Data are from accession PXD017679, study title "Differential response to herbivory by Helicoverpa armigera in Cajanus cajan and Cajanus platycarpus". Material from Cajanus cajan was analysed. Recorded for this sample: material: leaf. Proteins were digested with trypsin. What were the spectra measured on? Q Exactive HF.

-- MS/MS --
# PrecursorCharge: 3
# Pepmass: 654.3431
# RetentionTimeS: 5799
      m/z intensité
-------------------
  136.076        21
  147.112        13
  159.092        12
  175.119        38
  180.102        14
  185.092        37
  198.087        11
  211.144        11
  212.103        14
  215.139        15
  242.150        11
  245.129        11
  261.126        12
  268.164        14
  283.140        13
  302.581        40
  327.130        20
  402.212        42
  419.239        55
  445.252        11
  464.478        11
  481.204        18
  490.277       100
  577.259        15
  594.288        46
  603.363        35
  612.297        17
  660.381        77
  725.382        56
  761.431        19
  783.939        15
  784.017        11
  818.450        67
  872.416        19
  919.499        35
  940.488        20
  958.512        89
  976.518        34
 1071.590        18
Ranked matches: unassigned
Precursor neutral mass: 1960.007 Da